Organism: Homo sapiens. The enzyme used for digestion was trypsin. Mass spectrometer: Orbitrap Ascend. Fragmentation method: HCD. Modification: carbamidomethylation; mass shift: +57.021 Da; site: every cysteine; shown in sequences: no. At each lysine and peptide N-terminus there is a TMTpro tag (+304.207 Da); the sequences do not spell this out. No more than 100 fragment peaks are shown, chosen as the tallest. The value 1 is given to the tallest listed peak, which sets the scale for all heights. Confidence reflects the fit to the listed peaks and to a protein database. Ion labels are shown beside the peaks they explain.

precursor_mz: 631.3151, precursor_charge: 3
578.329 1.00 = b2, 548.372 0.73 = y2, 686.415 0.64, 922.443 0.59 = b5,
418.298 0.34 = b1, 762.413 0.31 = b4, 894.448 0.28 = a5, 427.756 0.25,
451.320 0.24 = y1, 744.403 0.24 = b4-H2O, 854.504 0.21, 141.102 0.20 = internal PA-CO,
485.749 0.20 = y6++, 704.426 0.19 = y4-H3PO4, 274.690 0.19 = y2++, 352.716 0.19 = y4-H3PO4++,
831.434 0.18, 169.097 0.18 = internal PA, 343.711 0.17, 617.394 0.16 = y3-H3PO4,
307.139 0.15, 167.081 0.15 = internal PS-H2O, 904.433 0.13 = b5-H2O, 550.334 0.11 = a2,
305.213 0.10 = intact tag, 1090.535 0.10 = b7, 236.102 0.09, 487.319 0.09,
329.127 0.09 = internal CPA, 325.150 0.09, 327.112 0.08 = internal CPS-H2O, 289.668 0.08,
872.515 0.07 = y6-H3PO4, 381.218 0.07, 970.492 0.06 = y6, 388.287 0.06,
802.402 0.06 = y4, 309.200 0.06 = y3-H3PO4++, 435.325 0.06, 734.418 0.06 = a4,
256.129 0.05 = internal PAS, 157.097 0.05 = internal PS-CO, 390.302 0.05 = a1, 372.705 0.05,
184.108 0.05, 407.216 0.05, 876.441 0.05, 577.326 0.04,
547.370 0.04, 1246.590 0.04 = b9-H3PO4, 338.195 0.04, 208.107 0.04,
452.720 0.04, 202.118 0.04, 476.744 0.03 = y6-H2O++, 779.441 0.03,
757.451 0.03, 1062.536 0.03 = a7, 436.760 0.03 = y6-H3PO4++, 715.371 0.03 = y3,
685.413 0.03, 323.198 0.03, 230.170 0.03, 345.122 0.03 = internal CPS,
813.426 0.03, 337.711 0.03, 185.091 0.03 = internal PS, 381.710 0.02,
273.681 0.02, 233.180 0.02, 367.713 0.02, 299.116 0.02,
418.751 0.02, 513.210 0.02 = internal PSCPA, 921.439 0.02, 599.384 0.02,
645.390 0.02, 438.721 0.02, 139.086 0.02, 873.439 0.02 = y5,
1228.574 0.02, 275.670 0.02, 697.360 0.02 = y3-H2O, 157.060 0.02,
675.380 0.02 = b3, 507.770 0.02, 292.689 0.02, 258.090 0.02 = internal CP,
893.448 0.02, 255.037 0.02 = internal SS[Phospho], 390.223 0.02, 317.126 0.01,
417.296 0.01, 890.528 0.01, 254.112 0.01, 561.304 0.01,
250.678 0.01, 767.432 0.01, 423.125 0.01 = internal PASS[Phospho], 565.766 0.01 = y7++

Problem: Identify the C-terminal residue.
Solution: Lysine [K].

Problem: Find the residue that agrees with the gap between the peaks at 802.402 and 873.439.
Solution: That is a gap of 71.037, so it matches alanine (A) (residue mass 71.037).

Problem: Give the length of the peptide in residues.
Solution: Number of residues: 11.

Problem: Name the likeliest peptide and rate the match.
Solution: LCPSCPASS[Phospho]PK
Assignment confidence: high